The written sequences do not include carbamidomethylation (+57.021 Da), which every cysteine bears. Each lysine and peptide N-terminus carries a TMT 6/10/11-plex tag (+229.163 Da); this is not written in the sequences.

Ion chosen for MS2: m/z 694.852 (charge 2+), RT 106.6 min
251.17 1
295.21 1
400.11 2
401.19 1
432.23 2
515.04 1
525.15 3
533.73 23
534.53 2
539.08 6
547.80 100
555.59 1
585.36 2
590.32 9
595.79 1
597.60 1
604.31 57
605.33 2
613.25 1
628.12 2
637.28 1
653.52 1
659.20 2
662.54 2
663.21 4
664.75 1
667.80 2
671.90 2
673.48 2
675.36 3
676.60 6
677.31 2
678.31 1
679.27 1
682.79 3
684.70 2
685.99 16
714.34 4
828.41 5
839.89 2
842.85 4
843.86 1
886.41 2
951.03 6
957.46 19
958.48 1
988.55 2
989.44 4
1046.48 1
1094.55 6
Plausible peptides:
  LNQENEHIY: very high
Cleavages seen: 5 of 8; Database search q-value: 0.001; From protein: PAT complex subunit CCDC47 (Ccdc47, Q5U2X6); Location: 197-205; Specificity: one end was not made by the enzyme; Residues whose order the peaks leave open: L1-E4
Identified fragments:
432.23,y3
547.80,b7²⁺
604.31,b8²⁺
675.36,y5
685.99,precursor-H2O²⁺
714.34,b4
828.41,b5
957.46,b6
958.48,b6 13C
1094.55,b7

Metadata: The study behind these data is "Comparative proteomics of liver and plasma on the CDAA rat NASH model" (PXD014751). Material from Rattus norvegicus was analysed. Experimental condition: strain: Han Wistar (RjHan:WI); time: 12 weeks on diet; diet: CDAA and CSAA animals mixed in one TMT plex. Enzyme: trypsin. The measurements used Orbitrap Fusion Lumos as the mass spectrometer and CID for fragmentation. The fragment scans are low resolution (about ±0.5 m/z).